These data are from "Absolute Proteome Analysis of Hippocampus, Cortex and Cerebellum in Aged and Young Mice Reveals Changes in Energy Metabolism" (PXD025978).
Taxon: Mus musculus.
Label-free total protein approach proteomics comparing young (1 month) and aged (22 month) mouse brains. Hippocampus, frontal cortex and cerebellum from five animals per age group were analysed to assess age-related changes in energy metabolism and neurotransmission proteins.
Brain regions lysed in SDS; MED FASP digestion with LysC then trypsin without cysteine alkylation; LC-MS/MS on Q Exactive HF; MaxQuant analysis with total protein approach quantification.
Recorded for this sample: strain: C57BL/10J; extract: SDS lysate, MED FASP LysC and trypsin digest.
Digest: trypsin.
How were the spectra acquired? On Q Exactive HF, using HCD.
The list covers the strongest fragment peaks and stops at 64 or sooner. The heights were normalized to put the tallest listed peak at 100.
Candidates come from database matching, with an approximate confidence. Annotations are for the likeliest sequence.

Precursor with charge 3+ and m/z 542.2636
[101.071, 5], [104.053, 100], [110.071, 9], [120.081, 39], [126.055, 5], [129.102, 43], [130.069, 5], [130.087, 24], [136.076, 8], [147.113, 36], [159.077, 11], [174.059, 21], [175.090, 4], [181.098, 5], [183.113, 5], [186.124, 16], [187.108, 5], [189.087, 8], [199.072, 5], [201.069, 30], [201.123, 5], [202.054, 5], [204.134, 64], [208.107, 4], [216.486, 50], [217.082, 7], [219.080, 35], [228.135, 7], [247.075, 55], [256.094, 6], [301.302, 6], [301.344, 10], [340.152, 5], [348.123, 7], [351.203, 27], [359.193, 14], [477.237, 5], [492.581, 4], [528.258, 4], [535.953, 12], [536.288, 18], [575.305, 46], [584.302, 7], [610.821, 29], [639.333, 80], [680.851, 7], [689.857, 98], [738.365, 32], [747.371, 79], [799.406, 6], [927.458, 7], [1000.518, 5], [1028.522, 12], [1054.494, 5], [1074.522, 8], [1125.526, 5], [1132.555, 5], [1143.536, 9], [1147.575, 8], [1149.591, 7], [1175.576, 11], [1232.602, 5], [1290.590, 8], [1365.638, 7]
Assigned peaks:
147.11 y_1
204.13 y_2
351.20 y_3
536.29 y_6
575.31 y_12(2+)
610.82 y_13(2+)
639.33 y_14(2+)
689.86 y_15(2+)
747.37 y_16(2+)
247.08 b_2
348.12 b_3
129.10 y_1-H2O
130.09 y_1-NH3
186.12 y_2-H2O
187.11 y_2-NH3
680.85 y_15-H2O(2+)
738.37 y_16-H2O(2+)
219.08 a_2
159.08 internal TG
183.11 internal SI-H2O
189.09 internal DT-CO
199.07 internal DT-H2O
201.12 internal SI
217.08 internal DT
104.05 imm M
120.08 imm F
Match: MDTGAGSIREAGGAFGK
Certainty: 99%
Monoisotopic mass: 1623.7675 Da
Mass error: +0.9 ppm
Explained intensity: 72%
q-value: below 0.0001
Neutral mass: 1623.769 Da
Order taken from the database: G6-A11, G12-A14